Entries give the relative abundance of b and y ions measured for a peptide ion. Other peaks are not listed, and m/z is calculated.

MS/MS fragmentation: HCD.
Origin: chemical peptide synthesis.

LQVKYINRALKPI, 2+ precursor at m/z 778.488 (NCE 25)
664.414:100 [b11++] 229.155:44 [y2+]
1327.821:22 [b11+] 242.150:17 [b2+]
357.250:11 [y3+] 600.367:11 [b10++]
657.916:11 [y11++] 1087.662:11 [y9+]
1199.726:11 [b10+] 341.218:6 [b3+]

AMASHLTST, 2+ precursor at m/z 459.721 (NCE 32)
120.066:100 [y1+] 716.357:54 [y7+]
203.085:47 [b2+] 207.098:45 [y2+]
498.213:29 [b5+] 611.297:25 [b6+]
712.345:22 [b7+] 104.052:17 [Imm-M]
558.288:16 [y5+] 645.320:12 [y6+]
847.398:8 [y8+]

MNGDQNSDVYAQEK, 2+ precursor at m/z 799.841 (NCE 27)
638.314:100 [y5+] 1053.485:92 [y9+]
939.442:83 [y8+] 475.251:82 [y4+]
1353.592:79 [y12+] 852.410:52 [y7+]
246.091:51 [b2+] 404.214:43 [y3+]
1181.543:43 [y10+] 276.155:31 [y2+]
418.139:30 [b4+] 737.383:29 [y6+]
734.321:26 [y13++] 147.113:21 [y1+]
1296.570:21 [y11+] 546.198:18 [b5+]
862.300:14 [b8+] 303.112:13 [b3+]
677.299:13 [y12++]

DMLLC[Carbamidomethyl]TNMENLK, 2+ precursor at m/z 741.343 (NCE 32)
247.075:100 [b2+] 1009.444:59 [y8+]
360.159:51 [b3+] 1122.528:31 [y9+]
849.413:28 [y7+] 374.240:13 [y3+]
748.366:12 [y6+] 503.282:10 [y4+]
634.323:8 [y5+] 1235.612:7 [y10+]
147.113:6 [y1+] 473.243:6 [b4+]
505.226:5 [y8++] 260.197:4 [y2+]
561.768:2 [y9++]

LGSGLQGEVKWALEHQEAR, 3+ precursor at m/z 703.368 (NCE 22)
776.897:100 [y13++] 840.926:100 [y14++]
841.441:67 [b9+] 998.006:33 [y18++]

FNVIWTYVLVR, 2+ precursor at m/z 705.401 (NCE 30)
936.530:100 [y7+] 262.119:95 [b2+]
361.187:56 [b3+] 1049.614:44 [y8+]
750.451:37 [y6+] 1148.683:15 [y9+]
649.403:13 [y5+] 387.271:5 [y3+]
474.271:5 [b4+] 175.119:4 [y1+]
486.340:3 [y4+] 660.350:3 [b5+]
274.187:2 [y2+]

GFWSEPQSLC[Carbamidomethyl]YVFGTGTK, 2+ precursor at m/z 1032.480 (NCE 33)
1457.709:100 [y13+] 610.320:64 [y6+]
1032.479:63 [b9+] 729.358:49 [y13++]
1232.598:40 [y11+] 463.251:35 [y5+]
391.176:25 [b3+] 709.388:25 [y7+]
872.451:23 [y8+] 1145.566:18 [y10+]
205.097:16 [b2+] 305.182:16 [y3+]
478.208:14 [b4+] 406.230:10 [y4+]
607.251:10 [b5+] 1360.657:7 [y12+]
1673.784:7 [y15+] 147.113:6 [y1+]
248.160:3 [y2+] 1586.752:3 [y14+]

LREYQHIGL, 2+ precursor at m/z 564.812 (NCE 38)
690.357:100 [b5+] 827.416:38 [b6+]
414.212:22 [b6++] 562.298:9 [b4+]
189.123:6 [y2+] 270.192:3 [b2+]
345.682:3 [b5++] 399.235:3 [b3+]
132.102:2 [y1+] 470.754:2 [b7++]
302.207:1 [y3+] 439.266:1 [y4+]
508.270:1 [y8++]

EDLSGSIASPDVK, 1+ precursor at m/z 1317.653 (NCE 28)
458.261:100 [y4+] 545.293:50 [y5+]
616.330:39 [y6+] 1073.584:33 [y11+]
860.400:17 [b9+] 246.181:15 [y2+]
773.368:15 [b8+] 1072.479:14 [b11+]
729.414:13 [y7+] 702.330:10 [b7+]
589.246:9 [b6+] 873.468:9 [y9+]
1171.548:8 [b12+] 816.446:7 [y8+]
960.500:7 [y10+] 361.208:4 [y3+]
1188.611:3 [y12+] 445.193:2 [b4+]

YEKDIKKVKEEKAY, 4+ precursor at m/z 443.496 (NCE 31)
412.583:100 [y10+++] 536.235:59 [b4+]
530.635:39 [b13+++] 561.830:35 [y9++]
536.638:34 [y13+++] 497.782:26 [y8++]
182.081:23 [y1+] 493.624:12 [y12+++]
293.113:9 [b2+] 675.885:9 [y11++]
253.118:8 [y2+] 506.956:6 [b12+++]
381.213:5 [y3+] 421.208:5 [b3+]
639.298:5 [y5+] 767.393:5 [y6+]
384.200:4 [y6++] 618.372:4 [y10++]
433.735:3 [y7++] 453.258:3 [b7++]
374.889:2 [y9+++] 378.229:2 [b9+++]
866.462:2 [y7+]

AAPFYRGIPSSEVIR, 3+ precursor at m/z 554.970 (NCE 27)
760.915:100 [y13++] 394.219:89 [y7++]
712.388:30 [y12++] 787.431:30 [y7+]
143.081:22 [b2+] 638.854:22 [y11++]
603.346:11 [y5+] 690.378:11 [y6+]
387.271:7 [y3+] 876.473:7 [b8+]
438.740:4 [b8++] 516.314:4 [y4+]

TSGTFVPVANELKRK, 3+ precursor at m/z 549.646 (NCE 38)
527.822:100 [y9++] 1054.637:84 [y9+]
858.516:35 [y7+] 189.087:28 [b2+]
429.761:14 [y7++] 787.478:14 [y6+]
577.356:13 [y10++] 246.108:11 [b3+]
544.393:11 [y4+] 957.584:11 [y8+]
479.296:9 [y8++] 303.214:8 [y2+]
431.309:7 [y3+] 673.436:6 [y5+]
147.113:4 [y1+] 1153.705:4 [y10+]
394.243:3 [y6++] 494.225:2 [b5+]
272.700:1 [y4++] 650.890:1 [y11++]

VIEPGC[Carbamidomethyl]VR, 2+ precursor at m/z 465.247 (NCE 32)
588.292:100 [y5+] 717.335:46 [y6+]
213.160:30 [b2+] 294.650:17 [y5++]
491.239:14 [y4+] 175.119:8 [y1+]
274.187:7 [y2+] 830.419:5 [y7+]
342.202:3 [b3+] 434.218:2 [y3+]
246.123:1 [y4++]